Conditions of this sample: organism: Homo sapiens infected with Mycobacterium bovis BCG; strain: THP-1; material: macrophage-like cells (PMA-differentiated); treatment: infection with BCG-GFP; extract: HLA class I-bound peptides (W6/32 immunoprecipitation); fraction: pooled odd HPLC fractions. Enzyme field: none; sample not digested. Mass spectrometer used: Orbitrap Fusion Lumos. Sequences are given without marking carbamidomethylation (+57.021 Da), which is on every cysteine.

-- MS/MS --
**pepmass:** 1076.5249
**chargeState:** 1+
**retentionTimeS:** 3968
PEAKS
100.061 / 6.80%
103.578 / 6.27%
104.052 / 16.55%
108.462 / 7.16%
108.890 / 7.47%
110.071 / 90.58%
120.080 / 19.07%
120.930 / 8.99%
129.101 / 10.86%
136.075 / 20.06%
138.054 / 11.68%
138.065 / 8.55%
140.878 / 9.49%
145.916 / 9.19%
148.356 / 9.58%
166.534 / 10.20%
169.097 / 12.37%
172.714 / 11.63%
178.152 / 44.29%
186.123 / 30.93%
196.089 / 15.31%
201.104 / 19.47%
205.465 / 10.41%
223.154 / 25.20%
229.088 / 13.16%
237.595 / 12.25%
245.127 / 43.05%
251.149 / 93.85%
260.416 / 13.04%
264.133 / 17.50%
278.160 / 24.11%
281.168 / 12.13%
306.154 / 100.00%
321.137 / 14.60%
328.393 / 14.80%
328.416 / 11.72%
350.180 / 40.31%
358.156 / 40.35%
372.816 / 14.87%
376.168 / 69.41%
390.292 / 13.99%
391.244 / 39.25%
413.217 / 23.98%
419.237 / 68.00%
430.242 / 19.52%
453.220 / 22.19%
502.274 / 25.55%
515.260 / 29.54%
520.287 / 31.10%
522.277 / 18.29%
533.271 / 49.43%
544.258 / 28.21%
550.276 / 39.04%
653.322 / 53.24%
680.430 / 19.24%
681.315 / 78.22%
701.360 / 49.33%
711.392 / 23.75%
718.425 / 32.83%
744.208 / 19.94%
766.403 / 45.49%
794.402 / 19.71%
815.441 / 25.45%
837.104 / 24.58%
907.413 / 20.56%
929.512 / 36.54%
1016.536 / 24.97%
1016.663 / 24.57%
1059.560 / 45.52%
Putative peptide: MPFPAHLTY
Confidence: 0.98
Modifications: none
Calculated mass: 1075.5161 Da
Error: +1.4 ppm
Bonds covered: 4 of 8
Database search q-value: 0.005
Protein match: C2 domain-containing protein 5 (C2CD5, Q86YS7)
Neutral mass: 1075.518 Da
Residues whose order the peaks leave open: M1-F3, P4-A5, T8-Y9
Fragment annotation:
Imm-M 104.05
Imm-H 110.07
Imm-F 120.08
Imm-Y 136.08
a(2) 201.10
PAH internal 306.15
b(3) 376.17
PFPA internal 413.22
PAHL internal 419.24
y(4)-H2O 515.26
PAHLT internal 520.29
y(4) 533.27
b(5) 544.26
PFPAH internal 550.28
a(6) 653.32
b(6) 681.32
y(6) 701.36
a(7) 766.40
b(7) 794.40